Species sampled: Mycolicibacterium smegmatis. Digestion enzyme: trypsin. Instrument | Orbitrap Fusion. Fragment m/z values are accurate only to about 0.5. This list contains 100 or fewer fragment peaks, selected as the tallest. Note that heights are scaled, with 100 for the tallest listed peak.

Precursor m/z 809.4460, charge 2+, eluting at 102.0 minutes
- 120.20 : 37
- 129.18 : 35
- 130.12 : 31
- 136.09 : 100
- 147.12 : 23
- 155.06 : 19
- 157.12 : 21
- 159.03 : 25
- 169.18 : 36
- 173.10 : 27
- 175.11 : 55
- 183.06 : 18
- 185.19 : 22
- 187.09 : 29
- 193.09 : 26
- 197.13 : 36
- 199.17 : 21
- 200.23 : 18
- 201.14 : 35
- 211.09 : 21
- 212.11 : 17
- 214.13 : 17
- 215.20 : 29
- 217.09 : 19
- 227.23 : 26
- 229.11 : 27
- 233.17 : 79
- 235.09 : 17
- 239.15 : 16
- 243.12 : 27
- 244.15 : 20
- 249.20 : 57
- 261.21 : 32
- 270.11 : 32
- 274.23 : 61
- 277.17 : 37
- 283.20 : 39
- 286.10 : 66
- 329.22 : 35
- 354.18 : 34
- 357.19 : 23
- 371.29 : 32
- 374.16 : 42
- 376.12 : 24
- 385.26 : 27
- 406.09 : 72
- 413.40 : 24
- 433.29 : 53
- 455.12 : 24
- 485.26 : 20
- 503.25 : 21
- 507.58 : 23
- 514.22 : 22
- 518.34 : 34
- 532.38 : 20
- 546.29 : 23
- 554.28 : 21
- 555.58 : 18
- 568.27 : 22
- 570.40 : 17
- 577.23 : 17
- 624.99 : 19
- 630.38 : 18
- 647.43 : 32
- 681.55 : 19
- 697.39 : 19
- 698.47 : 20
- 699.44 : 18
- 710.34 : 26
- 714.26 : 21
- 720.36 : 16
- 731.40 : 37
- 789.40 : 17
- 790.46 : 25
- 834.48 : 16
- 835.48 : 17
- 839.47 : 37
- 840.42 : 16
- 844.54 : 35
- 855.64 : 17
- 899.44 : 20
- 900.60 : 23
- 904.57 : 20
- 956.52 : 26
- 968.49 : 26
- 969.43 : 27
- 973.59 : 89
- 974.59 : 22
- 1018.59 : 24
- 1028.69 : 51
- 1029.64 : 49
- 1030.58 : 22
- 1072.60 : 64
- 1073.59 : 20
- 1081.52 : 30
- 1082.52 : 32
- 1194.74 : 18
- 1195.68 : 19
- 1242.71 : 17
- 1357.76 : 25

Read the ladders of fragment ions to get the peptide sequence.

Precursor: m/z 809.4460; charge: 2+; neutral mass: 1616.877 Da.

y series, reading in from the C-terminus, initial value water plus a proton (19.018):
y1 147.12: +128.10 = K/Q
y3 374.16: +227.04 = possibly A + R, or K/Q + V, or L/I + N (order not shown)
y5 630.38: +256.22 = possibly K/Q + K/Q
y6 731.40: +101.02 = T
y7 844.54: +113.14 = L/I
y8 973.59: +129.05 = E
y9 1072.60: +99.01 = V
y11 1242.71: +170.11 = possibly A + V, or G + L/I (order not shown)
y12 1357.76: +115.05 = D
End of the y ladder to MH+: 260.12 = possibly E + M, or F + L/I, or L/I + M(+15.99), or P + Y (order not shown)

b series from the N-terminal end, starting value H+ (1.007):
b2 261.21: +260.20 = possibly E + M, or F + L/I, or L/I + M(+15.99), or P + Y (order not shown)
b3 376.12: +114.91 = D
b4 433.29: +57.17 = G
b5 546.29: +113.00 = L/I

So far the sequence reads {260.20}DGLVELT{256.22}{227.04}(K/Q), with masses in place of the unread parts. Each L may be isoleucine.

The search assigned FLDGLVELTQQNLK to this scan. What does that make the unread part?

- FL: calculated 260.152, observed 260.20
- QQ: calculated 256.117, observed 256.22
- NL: calculated 227.127, observed 227.04
Peptide mass: 1616.877 Da (calculated).

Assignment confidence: 0.99
Interpreted peaks: y1 (147.12), y3 (374.16), y5 (630.38), y6 (731.40), y7 (844.54), y8 (973.59), y9 (1072.60), y11 (1242.71), y12 (1357.76), b2 (261.21), b3 (376.12), b4 (433.29), b5 (546.29), y1-H2O (129.18), y3-NH3 (357.19), y4-NH3 (485.26), y8-NH3 (956.52), b2-H2O (243.12), a2 (233.17), a5 (518.34), y8 isotope (974.59), y9 isotope (1073.59)